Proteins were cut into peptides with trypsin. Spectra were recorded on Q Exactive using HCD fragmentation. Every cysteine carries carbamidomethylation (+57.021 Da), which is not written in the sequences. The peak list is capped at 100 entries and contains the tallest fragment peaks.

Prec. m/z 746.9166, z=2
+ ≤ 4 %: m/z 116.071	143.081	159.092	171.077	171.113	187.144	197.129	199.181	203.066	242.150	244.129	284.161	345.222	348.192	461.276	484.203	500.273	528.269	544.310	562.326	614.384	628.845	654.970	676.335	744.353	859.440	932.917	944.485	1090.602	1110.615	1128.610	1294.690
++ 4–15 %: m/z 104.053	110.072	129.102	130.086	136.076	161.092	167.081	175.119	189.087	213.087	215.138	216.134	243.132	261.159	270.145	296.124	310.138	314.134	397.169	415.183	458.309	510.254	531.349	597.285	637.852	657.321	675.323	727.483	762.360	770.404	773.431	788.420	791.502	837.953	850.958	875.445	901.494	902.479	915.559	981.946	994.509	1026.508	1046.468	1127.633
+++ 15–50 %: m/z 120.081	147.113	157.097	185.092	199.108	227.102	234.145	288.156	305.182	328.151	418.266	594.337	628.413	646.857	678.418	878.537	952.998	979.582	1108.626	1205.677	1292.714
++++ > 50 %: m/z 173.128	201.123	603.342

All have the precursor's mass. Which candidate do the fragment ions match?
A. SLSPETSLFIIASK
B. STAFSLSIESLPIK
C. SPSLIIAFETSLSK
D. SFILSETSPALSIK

The answer is SLSPETSLFIIASK, option A. Ion types: b and y; matched: 16 for A, 2 for B, 4 for C and 5 for D.

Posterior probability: 99%
Peak annotations: imm. F at 120.081 | y1-H2O at 129.102 | y1-NH3 at 130.086 | y1 at 147.113 | int(SP-CO) at 157.097 | int(TS-CO) at 161.092 | int(SP-H2O) at 167.081 | int(TS-H2O) at 171.077 | a2 at 173.128 | int(SP) at 185.092 | int(TS) at 189.087 | int(PE-CO) at 199.108 | b2 at 201.123 | y2-H2O at 216.134 | int(PE) at 227.102 | y2 at 234.145 | int(LF) at 261.159 | b3-H2O at 270.145 | b3 at 288.156 | int(SPE-H2O) at 296.124 | y3 at 305.182 | int(PET-H2O) at 310.138 | int(SPE) at 314.134 | int(PET) at 328.151 | int(SLF) at 348.192 | int(SPET) at 415.183 | y4 at 418.266 | int(SLFI) at 461.276 | int(PETSL) at 528.269 | y5 at 531.349 | y11-H2O²⁺ at 594.337 | b6-H2O at 597.285 | y11²⁺ at 603.342 | y12-H2O²⁺ at 637.852 | y12²⁺ at 646.857 | y6 at 678.418 | y7 at 791.502 | y8 at 878.537 | y9 at 979.582 | y10 at 1108.626 | y11 at 1205.677 | y12 at 1292.714